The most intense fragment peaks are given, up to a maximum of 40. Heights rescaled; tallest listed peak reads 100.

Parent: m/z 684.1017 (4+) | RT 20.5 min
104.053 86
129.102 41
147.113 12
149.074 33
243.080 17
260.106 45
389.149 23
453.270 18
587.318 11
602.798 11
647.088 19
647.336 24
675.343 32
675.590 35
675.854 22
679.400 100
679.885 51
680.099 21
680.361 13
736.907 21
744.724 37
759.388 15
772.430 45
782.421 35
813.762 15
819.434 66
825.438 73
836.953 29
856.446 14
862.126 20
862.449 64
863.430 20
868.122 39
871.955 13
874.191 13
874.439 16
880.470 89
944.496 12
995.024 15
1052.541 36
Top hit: MQELKDTQSEADTRNISIDRVGVK (prob. 99%)
Mods: none
Theoretical neutral mass: 2732.3763 Da
Precursor mass error: +0.5 ppm
Backbone bonds with an ion: 13 of 23
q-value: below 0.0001
From protein: GTP cyclohydrolase FolE2 (folE2, B2ULP4)
Organism: Akkermansia muciniphila
Order not shown by the fragments: T13-V23
Ions assigned:
147.113	y1 +K
679.400	y12++
453.270	y12+++
736.907	y13++ +D
772.430	y14++ +A
836.953	y15++ +E
880.470	y16++ +S
587.318	y16+++
944.496	y17++ +Q
995.024	y18++ +T
1052.541	y19++ +D
744.724	y20+++ +K
782.421	y21+++ +L
825.438	y22+++ +E
868.122	y23+++ +Q
260.106	b2 +MQ
389.149	b3 +E
129.102	y1-H2O
871.955	y16-NH3++
243.080	b2-NH3
104.053	immonium M

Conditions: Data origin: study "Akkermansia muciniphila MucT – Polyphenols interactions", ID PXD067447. Sample: Akkermansia muciniphila ATCC BAA-835. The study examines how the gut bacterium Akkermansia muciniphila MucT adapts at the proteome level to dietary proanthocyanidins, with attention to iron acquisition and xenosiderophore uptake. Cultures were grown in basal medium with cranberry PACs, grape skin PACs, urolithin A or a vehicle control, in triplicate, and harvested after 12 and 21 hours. The sample: strain: MucT (ATCC BAA-835); material: cells; medium: basal medium; treatment: vehicle control; time: 21 h. Proteins were proteolysed with trypsin. Fragmentation was carried out by HCD, with Orbitrap Exploris 480 as the instrument.